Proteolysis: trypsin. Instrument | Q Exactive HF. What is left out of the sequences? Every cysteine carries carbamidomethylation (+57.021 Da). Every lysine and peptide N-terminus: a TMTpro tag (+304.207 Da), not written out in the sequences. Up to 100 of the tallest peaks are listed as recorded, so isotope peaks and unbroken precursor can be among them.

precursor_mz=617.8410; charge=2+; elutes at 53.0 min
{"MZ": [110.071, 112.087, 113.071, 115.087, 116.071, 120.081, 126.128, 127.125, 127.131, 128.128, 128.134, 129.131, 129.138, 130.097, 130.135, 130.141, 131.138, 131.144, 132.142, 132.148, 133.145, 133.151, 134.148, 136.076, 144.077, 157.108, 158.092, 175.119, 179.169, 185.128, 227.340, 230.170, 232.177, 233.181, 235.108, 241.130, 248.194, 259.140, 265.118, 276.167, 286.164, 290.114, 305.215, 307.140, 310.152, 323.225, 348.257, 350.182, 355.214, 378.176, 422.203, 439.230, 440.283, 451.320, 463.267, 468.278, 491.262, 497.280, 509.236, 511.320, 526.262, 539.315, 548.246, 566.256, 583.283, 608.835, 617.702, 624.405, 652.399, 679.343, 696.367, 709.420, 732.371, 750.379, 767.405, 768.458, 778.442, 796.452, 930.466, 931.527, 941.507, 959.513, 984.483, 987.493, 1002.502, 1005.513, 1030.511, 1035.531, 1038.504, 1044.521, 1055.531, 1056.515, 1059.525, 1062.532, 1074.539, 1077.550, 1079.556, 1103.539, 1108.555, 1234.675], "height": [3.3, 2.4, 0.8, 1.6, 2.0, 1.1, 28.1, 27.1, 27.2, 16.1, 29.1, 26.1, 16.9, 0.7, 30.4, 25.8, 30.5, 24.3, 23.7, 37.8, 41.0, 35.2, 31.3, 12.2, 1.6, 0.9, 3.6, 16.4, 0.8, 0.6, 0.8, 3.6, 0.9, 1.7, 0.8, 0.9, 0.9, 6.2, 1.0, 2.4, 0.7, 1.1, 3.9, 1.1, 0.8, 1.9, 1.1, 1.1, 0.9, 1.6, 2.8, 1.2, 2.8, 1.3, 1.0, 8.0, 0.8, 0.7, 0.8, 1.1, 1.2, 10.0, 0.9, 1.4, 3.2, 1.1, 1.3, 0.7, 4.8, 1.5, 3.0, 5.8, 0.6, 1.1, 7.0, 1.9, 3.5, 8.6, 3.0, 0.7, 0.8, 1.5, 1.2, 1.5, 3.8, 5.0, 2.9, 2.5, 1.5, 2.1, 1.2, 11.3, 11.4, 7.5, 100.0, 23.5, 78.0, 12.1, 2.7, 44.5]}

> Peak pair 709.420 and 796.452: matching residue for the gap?
The interval measures 87.032 and matches serine (S), residue mass 87.032.

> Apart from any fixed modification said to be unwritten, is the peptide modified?
No, none.

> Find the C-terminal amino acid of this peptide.
Arginine, i.e. R.

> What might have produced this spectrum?
1. YAIGSYTR - 99%

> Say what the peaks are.
112.09 imm R-NH3, 126.13 reporter ion, 127.13 reporter ion, 127.13 reporter ion, 128.13 reporter ion, 128.13 reporter ion, 129.13 reporter ion, 129.14 reporter ion, 130.14 reporter ion, 130.14 reporter ion, 131.14 reporter ion, 131.14 reporter ion, 132.14 reporter ion, 132.15 reporter ion, 133.15 reporter ion, 133.15 reporter ion, 134.15 reporter ion, 136.08 imm Y, 157.11 y1-H2O, 158.09 y1-NH3, 175.12 y1, 259.14 y2-NH3, 276.17 y2, 305.22 cleaved tag, 422.20 y3-NH3, 439.23 y3, 440.28 a1, 468.28 b1, 509.24 y4-NH3, 511.32 a2, 526.26 y4, 539.32 b2, 566.26 y5-NH3, 583.28 y5, 608.84 precursor-H2O²⁺, 624.41 a3, 652.40 b3, 679.34 y6-NH3, 696.37 y6, 709.42 b4, 750.38 y7-NH3, 767.41 y7, 768.46 a5, 778.44 b5-H2O, 796.45 b5, 931.53 a6, 941.51 b6-H2O, 959.51 b6, 1234.68 precursor

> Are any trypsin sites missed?
Missed cleavages: none.

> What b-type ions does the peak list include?
b1, b2, b3, b4, b5 and b6.

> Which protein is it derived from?
Acetyl-CoA acetyltransferase, mitochondrial (Acat1, P17764), residues 211 to 218.